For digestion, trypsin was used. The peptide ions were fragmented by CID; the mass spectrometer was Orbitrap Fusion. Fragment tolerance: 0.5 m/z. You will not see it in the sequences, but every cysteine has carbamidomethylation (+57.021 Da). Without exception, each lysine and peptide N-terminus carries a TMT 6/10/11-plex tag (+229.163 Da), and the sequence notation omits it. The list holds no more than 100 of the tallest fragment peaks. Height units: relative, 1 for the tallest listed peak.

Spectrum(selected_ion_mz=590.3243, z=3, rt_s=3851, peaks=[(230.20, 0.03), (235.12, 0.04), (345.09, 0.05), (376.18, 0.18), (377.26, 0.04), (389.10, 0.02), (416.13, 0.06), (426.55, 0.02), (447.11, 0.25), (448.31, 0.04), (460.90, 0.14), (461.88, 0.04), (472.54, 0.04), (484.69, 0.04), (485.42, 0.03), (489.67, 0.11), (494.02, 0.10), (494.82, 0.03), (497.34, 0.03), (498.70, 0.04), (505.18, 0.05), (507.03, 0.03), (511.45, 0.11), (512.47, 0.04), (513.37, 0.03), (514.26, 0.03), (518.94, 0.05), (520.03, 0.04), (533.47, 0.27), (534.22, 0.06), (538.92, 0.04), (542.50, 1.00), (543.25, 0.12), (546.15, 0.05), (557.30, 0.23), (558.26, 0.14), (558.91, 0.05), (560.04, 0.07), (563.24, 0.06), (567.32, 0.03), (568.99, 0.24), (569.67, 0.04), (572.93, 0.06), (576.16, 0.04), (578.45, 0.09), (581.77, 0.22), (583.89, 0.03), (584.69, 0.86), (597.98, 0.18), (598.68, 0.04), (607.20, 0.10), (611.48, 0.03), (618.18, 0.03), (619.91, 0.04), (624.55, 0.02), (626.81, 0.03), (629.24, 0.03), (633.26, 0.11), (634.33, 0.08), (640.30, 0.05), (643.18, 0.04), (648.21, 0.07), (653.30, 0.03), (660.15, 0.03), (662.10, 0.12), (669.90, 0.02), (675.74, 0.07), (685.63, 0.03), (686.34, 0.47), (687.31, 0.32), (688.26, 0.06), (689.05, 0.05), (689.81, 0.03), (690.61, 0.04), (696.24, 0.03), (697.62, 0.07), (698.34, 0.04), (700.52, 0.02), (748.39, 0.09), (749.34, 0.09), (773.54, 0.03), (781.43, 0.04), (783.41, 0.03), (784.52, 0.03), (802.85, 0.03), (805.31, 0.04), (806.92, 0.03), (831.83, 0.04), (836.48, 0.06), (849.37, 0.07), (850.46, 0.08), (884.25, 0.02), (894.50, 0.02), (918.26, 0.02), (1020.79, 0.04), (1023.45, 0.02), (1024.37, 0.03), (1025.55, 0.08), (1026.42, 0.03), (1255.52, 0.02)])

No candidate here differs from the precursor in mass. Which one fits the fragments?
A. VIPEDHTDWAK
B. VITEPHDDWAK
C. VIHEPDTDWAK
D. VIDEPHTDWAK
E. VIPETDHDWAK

Answer: D

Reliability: 99%
Marked peaks: {"y1": 376.18, "y1 isotope": 377.26, "y2": 447.11, "b6 2+": 460.90, "y6 2+": 494.02, "b7 2+": 511.45, "y7-H2O 2+": 533.47, "y7 2+": 542.50, "b3": 557.30, "b8 2+": 568.99, "precursor-H2O 3+": 584.69, "y8-H2O 2+": 597.98, "y8 2+": 607.20, "y3": 633.26, "b9 2+": 662.10, "b4": 686.34, "y4": 748.39, "b5": 783.41, "y5": 849.37}